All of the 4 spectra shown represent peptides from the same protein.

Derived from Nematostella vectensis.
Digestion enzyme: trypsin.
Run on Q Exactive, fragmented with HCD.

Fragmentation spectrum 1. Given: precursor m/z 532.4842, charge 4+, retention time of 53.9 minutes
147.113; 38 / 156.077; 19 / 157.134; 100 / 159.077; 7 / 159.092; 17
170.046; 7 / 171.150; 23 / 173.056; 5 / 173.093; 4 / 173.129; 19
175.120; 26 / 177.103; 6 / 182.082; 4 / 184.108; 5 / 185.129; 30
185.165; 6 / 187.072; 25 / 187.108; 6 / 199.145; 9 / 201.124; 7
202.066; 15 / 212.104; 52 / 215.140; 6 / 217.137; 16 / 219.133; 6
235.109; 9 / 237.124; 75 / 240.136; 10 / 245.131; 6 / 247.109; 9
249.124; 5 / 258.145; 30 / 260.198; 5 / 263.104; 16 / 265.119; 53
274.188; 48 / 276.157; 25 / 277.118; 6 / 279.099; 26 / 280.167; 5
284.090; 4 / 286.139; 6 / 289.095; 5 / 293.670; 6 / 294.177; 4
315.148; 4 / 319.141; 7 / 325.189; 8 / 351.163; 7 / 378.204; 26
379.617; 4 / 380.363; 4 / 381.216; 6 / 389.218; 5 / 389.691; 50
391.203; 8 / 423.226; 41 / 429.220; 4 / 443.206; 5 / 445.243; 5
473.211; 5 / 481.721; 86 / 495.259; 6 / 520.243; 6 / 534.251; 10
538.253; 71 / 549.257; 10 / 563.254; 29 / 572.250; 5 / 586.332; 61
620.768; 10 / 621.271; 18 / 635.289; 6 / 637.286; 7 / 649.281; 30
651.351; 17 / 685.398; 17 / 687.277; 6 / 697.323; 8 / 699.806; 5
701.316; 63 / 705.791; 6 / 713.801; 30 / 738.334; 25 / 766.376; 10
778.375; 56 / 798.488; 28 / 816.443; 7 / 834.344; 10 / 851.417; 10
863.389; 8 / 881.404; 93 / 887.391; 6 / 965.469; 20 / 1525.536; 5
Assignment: KFDEGRNDYDGEYDFEK
Match probability: 0.99
Marked peaks: 147.113 -> y(1), 258.145 -> y(2)-H2O, 276.157 -> y(2), 351.163 -> y(5)^2+, 391.203 -> b(3), 423.226 -> y(3), 473.211 -> b(8)-NH3^2+, 481.721 -> b(8)^2+, 520.243 -> b(4), 538.253 -> y(4), 563.254 -> b(9)^2+, 620.768 -> b(10)^2+, 649.281 -> b(11)^2+, 701.316 -> y(5), 713.801 -> b(12)^2+

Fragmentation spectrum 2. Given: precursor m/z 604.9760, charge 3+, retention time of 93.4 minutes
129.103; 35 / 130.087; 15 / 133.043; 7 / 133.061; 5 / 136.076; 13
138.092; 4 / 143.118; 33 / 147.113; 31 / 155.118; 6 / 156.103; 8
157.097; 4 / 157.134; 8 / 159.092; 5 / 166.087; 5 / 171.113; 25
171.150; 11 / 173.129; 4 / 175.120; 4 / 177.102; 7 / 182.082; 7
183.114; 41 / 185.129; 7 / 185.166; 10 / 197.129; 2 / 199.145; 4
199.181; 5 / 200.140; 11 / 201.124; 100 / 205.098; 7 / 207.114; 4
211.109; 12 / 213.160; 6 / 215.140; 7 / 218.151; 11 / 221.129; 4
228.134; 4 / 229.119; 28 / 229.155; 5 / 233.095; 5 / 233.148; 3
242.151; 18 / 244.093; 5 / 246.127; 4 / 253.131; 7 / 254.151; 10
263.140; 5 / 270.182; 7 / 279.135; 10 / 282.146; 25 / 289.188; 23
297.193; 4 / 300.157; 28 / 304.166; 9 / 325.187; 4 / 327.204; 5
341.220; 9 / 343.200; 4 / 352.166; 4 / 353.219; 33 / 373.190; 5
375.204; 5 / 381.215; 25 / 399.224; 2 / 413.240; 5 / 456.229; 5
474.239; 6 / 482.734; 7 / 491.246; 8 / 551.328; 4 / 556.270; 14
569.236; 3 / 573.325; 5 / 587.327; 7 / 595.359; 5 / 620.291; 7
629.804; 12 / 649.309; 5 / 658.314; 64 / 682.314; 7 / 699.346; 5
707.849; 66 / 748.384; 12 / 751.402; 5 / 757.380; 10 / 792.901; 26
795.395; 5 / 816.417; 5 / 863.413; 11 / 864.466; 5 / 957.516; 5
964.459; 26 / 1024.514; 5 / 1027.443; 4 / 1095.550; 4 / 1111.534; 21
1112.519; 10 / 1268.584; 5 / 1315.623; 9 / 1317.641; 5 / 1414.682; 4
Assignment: EVAVVGFFTDKESDAAK
Match probability: 0.99
Marked peaks: 129.103 -> y(1)-H2O, 130.087 -> y(1)-NH3, 143.118 -> int. VA-CO, 147.113 -> y(1), 157.097 -> int. VG, 171.113 -> int. VA, 171.150 -> int. VV-CO, 177.102 -> int. GF-CO, 199.145 -> int. VV, 200.140 -> y(2)-H2O, 201.124 -> a(2), 205.098 -> int. GF, 211.109 -> b(2)-H2O, 218.151 -> y(2), 229.119 -> b(2), 246.127 -> y(5)^2+, 270.182 -> int. VAV, 282.146 -> b(3)-H2O, 289.188 -> y(3), 300.157 -> b(3), 304.166 -> int. VGF, 327.204 -> int. AVVG, 352.166 -> int. GFF, 381.215 -> b(4)-H2O, 399.224 -> b(4), 482.734 -> y(9)^2+, 491.246 -> y(5), 556.270 -> y(10)^2+, 620.291 -> y(6), 629.804 -> y(11)^2+, 649.309 -> y(12)-H2O^2+, 658.314 -> y(12)^2+, 707.849 -> y(13)^2+, 748.384 -> y(7), 757.380 -> y(14)^2+, 792.901 -> y(15)^2+, 863.413 -> y(8), 964.459 -> y(9), 1111.534 -> y(10), 1315.623 -> y(12), 1414.682 -> y(13)

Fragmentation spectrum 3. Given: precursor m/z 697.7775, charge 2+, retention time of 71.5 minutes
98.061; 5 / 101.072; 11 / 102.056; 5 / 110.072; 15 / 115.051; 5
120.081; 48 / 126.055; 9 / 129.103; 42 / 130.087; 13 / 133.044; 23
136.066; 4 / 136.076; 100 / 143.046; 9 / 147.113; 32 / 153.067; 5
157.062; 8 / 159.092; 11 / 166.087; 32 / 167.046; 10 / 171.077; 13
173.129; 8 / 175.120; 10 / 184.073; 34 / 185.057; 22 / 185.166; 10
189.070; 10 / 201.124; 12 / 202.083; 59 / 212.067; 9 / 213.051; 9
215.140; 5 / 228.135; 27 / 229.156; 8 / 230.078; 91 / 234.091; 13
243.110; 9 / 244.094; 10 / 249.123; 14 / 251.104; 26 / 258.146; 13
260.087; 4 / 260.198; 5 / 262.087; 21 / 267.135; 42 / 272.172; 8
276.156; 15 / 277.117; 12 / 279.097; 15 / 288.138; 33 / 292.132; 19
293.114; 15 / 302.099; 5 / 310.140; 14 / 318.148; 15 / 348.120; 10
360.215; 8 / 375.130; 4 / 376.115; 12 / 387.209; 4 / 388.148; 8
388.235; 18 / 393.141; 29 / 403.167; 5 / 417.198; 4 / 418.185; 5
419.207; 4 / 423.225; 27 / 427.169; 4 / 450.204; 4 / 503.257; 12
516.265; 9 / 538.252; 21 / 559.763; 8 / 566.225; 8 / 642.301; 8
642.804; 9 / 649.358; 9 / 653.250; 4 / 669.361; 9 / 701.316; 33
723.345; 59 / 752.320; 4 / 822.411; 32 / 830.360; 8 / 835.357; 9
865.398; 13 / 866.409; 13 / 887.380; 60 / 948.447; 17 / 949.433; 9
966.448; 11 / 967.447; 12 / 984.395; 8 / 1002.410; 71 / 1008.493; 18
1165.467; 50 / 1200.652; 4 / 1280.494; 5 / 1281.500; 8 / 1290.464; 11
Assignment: NDYDGEYDFEK
Match probability: 0.99
Marked peaks: 102.056 -> imm. E, 120.081 -> imm. F, 129.103 -> y(1)-H2O, 130.087 -> y(1)-NH3, 136.076 -> imm. Y, 147.113 -> y(1), 202.083 -> a(2), 212.067 -> b(2)-H2O, 213.051 -> b(2)-NH3, 230.078 -> b(2), 249.123 -> int. FE-CO, 251.104 -> int. DY-CO, 258.146 -> y(2)-H2O, 276.156 -> y(2), 277.117 -> int. FE, 279.097 -> int. DY, 293.114 -> int. EY, 302.099 -> int. DGE, 375.130 -> b(3)-H2O, 376.115 -> b(3)-NH3, 393.141 -> b(3), 423.225 -> y(3), 538.252 -> y(4), 701.316 -> y(5), 830.360 -> y(6), 887.380 -> y(7), 984.395 -> y(8)-H2O, 1002.410 -> y(8), 1165.467 -> y(9), 1280.494 -> y(10)

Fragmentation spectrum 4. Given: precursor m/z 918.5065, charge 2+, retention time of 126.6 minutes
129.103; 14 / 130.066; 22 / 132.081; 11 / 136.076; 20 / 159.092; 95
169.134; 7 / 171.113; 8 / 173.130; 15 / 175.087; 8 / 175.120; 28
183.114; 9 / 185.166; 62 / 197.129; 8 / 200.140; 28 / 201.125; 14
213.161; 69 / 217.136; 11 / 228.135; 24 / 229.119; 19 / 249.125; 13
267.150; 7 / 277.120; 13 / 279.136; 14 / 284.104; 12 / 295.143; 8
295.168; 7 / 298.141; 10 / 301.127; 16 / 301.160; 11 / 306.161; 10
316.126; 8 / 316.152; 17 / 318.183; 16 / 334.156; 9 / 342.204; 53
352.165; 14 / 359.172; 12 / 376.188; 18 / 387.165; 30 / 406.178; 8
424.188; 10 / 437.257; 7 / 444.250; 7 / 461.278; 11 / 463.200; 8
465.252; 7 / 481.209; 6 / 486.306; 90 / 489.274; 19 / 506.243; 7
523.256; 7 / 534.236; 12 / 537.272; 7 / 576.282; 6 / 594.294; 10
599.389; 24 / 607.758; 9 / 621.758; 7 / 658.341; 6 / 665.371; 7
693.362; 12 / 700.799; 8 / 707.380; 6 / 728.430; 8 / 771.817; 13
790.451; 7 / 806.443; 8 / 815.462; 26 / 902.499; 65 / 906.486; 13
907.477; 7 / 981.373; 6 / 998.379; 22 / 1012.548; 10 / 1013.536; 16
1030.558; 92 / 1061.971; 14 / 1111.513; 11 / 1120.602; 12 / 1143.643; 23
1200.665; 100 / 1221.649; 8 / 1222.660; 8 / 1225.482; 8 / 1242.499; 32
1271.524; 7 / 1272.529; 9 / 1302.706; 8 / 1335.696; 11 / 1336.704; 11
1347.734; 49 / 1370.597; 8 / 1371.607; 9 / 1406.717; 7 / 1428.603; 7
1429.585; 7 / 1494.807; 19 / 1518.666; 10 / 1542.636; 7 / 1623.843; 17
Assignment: IVEFFGIQSSELPTIR
Match probability: 0.99
Marked peaks: 171.113 -> int. GI, 175.120 -> y(1), 185.166 -> a(2), 201.125 -> int. VE-CO, 213.161 -> b(2), 229.119 -> int. VE, 249.125 -> int. EF-CO, 267.150 -> int. FF-CO, 277.120 -> int. EF, 295.143 -> int. FF, 318.183 -> int. FGI, 342.204 -> b(3), 352.165 -> int. FFG, 376.188 -> int. VEF, 406.178 -> int. EFF-H2O, 424.188 -> int. EFF, 461.278 -> a(4), 465.252 -> int. FFGI, 481.209 -> int. EFFG, 486.306 -> y(4), 489.274 -> b(4), 523.256 -> int. VEFF, 599.389 -> y(5), 665.371 -> y(12)-H2O^2+, 693.362 -> b(6), 728.430 -> y(6), 806.443 -> b(7), 815.462 -> y(7), 902.499 -> y(8), 1012.548 -> y(9)-H2O, 1013.536 -> y(9)-NH3, 1030.558 -> y(9), 1143.643 -> y(10), 1200.665 -> y(11), 1347.734 -> y(12), 1494.807 -> y(13), 1623.843 -> y(14)

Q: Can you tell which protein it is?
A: Protein disulfide-isomerase (NEMVEDRAFT_v1g118540, A7SHH5).

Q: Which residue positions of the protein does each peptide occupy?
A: EVAVVGFFTDKESDAAK (150-166), KFDEGRNDYDGEYDFEK (204-220), NDYDGEYDFEK (210-220), IVEFFGIQSSELPTIR (297-312).

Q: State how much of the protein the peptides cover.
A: That is 50 of 481 residues, so 10%.